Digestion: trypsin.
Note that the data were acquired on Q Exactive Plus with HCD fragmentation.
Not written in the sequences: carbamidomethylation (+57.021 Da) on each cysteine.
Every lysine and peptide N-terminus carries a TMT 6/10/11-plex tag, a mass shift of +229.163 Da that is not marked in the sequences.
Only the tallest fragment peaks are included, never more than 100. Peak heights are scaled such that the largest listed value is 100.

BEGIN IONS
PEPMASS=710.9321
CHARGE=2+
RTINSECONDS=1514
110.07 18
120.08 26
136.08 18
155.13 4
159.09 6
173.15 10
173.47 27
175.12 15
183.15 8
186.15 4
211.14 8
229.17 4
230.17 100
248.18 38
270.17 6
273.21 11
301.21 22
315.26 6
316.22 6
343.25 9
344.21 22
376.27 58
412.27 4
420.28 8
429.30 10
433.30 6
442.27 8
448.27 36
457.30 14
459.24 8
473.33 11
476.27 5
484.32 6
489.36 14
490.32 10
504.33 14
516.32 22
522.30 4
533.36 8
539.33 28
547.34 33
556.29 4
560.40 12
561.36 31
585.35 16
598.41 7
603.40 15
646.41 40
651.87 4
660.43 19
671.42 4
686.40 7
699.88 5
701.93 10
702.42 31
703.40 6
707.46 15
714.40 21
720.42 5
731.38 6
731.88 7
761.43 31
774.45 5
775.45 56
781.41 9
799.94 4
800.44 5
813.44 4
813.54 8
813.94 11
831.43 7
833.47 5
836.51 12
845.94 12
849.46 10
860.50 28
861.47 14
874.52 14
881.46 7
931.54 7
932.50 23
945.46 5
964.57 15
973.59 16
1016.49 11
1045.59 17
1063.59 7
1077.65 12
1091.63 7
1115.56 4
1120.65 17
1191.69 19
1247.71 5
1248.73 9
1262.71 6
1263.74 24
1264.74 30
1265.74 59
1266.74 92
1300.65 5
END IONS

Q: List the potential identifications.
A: AFIVDVGGGK (confident)

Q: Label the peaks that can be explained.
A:
F immonium: 120.08
whole tag: 230.17
a1: 273.21
b1: 301.21
y1: 376.27
a2: 420.28
y2: 433.30
b2: 448.27
y3: 490.32
a3: 533.36
y4: 547.34
b3: 561.36
y5: 646.41
b4: 660.43
precursor-H2O++: 701.93
precursor-NH3++: 702.42
y6: 761.43
b5: 775.45
y7: 860.50
b6: 874.52
b7: 931.54
y8: 973.59
b9: 1045.59
y9: 1120.65

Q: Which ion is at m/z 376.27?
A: m/z 376.27 corresponds to y1, i.e. the last residue (K), charge 1+.